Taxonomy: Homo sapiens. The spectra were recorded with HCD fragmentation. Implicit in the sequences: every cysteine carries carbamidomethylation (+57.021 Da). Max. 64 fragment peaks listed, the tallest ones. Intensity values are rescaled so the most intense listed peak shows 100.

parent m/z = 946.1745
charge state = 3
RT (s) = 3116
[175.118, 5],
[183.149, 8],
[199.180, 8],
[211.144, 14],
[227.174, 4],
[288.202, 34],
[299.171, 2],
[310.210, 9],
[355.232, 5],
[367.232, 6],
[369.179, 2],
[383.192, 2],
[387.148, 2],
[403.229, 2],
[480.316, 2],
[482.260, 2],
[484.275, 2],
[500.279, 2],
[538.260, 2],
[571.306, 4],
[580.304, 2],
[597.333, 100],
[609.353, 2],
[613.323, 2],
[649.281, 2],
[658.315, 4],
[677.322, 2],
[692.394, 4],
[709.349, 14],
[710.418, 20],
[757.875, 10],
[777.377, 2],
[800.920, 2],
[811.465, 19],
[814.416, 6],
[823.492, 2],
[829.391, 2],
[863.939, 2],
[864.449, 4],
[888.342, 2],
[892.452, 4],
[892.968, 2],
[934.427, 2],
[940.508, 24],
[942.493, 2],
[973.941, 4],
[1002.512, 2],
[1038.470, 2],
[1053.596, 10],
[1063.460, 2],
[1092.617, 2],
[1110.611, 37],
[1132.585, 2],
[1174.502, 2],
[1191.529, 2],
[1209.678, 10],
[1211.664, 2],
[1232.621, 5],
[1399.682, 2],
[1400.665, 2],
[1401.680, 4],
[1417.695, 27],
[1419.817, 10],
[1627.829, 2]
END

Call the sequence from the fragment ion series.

Neutral precursor mass: 2835.502 Da, from m/z 946.1745 at charge 3+.

Reading the y ions from the C-terminus, with water plus a proton (19.018) as the start:
y1 175.118: +156.100 = R
y2 288.202: +113.084 = L/I
y3 403.229: +115.027 = D
y4 500.279: +97.050 = P
y5 597.333: +97.054 = P
y6 710.418: +113.085 = L/I
y7 811.465: +101.047 = T
y8 940.508: +129.043 = E
y9 1053.596: +113.088 = L/I
y10 1110.611: +57.015 = G
y11 1209.678: +99.067 = V
y13 1419.817: +210.139 = a gap that could be L/I + P
Remaining mass between the last y ion and MH+: 1416.69 = residues left unassigned

b series, read from the N-terminus, beginning at a proton (1.007):
b2 227.174: +226.167 = perhaps L/I + L/I
b3 355.232: +128.058 = Q
b4 484.275: +129.043 = E
b5 613.323: +129.048 = E
b? 1232.621: +619.298 = residues left unassigned
b? 1417.695: +185.074 = a gap that could be A + N, or G + Q
b? 1627.829: +210.134 = a gap that could be L/I + P

From these steps alone: [226.167]QEE[619.298][185.074][210.134]VGLETLPPDLR. I and L are not distinguished.

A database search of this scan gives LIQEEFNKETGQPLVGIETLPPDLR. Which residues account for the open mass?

226.167: LI, 226.168 by calculation
619.298: FNKET, 619.297 by calculation
185.074: GQ, 185.080 by calculation
210.134: PL, 210.137 by calculation
Peptide mass: 2835.502 Da (calculated).

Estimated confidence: very high
Interpreted peaks: 175.118 = y1+, 183.149 = PL-CO internal, 199.180 = a2+, 211.144 = PL internal, 227.174 = b2+, 288.202 = y2+, 299.171 = y5++, 310.210 = PLV internal, 355.232 = b3+, 367.232 = PLVG internal, 387.148 = QEE internal, 403.229 = y3+, 480.316 = PLVGI internal, 484.275 = b4+, 500.279 = y4+, 580.304 = y5-NH3+, 597.333 = y5+, 613.323 = b5+, 709.349 = b12++, 710.418 = y6+, 757.875 = b13++, 811.465 = y7+, 814.416 = b14++, 940.508 = y8+, 1053.596 = y9+, 1110.611 = y10+, 1209.678 = y11+, 1232.621 = b10+, 1399.682 = b12-H2O+, 1400.665 = b12-NH3+, 1417.695 = b12+, 1419.817 = y13+, 1627.829 = b14+